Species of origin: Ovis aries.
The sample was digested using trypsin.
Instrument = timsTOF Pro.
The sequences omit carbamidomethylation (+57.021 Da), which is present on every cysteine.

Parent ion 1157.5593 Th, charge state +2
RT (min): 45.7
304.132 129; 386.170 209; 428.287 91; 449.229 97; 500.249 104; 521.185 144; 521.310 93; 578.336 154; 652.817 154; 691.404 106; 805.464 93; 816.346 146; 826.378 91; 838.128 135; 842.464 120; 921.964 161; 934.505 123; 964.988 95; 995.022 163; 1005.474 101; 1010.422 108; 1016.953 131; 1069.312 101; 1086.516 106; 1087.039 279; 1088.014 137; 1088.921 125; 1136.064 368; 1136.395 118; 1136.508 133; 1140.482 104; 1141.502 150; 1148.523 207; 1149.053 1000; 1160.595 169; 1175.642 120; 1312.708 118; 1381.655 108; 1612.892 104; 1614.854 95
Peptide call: [Carbamyl]-VNESTQNWHQLENIGNFIK
Confidence: high
Modified residues: carbamylation on the N-terminus
Calculated mass: 2313.1138 Da
Precursor mass error: -4.2 ppm
Measured neutral mass: 2313.104 Da
Order not fixed by the main ion series: N2-E3, S4-N7, Q10-L11, N16-K19
Identified fragments: y4+ (521.310); y5+ +G (578.336); y6+ +I (691.404); y7+ +N (805.464); y8+ +E (934.505); y10+ +QL (1175.642); y11+ +H (1312.708); y16++ (964.988); y18++ +NE (1086.516); b3+ +[Carbamyl]-VNE (386.170); b7+ (816.346); p-NH3++ (1149.053)